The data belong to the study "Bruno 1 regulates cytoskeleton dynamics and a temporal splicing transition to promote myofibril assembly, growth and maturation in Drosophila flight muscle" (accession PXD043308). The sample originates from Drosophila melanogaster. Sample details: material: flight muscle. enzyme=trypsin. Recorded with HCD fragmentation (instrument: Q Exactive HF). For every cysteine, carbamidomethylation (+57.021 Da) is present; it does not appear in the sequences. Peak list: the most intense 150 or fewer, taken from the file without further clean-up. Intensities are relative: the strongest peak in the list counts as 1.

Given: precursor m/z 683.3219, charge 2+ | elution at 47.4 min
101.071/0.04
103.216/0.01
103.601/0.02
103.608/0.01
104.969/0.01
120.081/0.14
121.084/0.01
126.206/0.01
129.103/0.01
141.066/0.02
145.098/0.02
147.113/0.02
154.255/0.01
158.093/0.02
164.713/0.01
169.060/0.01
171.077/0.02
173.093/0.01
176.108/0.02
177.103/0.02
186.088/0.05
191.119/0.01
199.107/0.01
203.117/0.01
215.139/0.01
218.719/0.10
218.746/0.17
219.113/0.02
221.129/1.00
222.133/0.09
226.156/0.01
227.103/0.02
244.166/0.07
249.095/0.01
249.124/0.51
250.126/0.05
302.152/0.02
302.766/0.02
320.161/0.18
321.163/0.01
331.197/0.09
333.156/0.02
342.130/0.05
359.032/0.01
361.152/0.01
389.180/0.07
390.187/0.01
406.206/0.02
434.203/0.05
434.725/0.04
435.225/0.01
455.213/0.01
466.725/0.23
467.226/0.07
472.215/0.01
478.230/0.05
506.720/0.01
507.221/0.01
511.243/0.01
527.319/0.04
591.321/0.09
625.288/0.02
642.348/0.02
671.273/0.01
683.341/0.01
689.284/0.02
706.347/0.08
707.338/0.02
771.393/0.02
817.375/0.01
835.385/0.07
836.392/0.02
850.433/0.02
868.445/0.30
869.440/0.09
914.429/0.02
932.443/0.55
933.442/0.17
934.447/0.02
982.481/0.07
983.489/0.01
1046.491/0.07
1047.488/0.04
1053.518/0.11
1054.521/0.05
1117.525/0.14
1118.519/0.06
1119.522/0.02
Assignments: y1 at 147.113, y2 at 244.166, y3 at 331.197, y4 at 478.230, y5 at 591.321, y6 at 706.347, y7 at 835.385, y8 at 932.443, y8^2 at 466.725, y9 at 1046.491, y10 at 1117.525, b2 at 249.124, b3 at 320.161, b4 at 434.203, y1-18 at 129.103, y2-18 at 226.156, y5-64 at 527.319, y6-64 at 642.348, y7-64 at 771.393, y7-18 at 817.375, y8-64 at 868.445, y8-18 at 914.429, y8-64^2 at 434.725, y9-64 at 982.481, y10-64 at 1053.518, b3-18 at 302.152, a2 at 221.129, a4 at 406.206, AN-28 internal at 158.093, AN internal at 186.088, FA-28 internal at 191.119, PE-28 internal at 199.107, FA internal at 219.113, PE internal at 227.103, FAN internal at 333.156, PED internal at 342.130, PEDL internal at 455.213, PEDLM[Oxidation]S internal at 689.284, F immonium at 120.081, F immonium 13C at 121.084, a2 13C at 222.133, b2 13C at 250.126, b3 13C at 321.163, y8-64^2 13C at 435.225, y8^2 13C at 467.226, y7 13C at 836.392, y8-64 13C at 869.440, y8 13C at 933.442, y8 13C2 at 934.447, y9-64 13C at 983.489, y9 13C at 1047.488, y10-64 13C at 1054.521, y10 13C at 1118.519, y10 13C2 at 1119.522
Sequence: TFANPEDLM[Oxidation]SPK
Estimated confidence: secure
Modifications: oxidation on M9 | Monoisotopic mass: 1364.6282 Da | Error: +0.8 ppm | Matched intensity: 86% | Bonds covered: 10 of 11 | Observed mass: 1364.629 Da | Residues the ladder does not order: T1-F2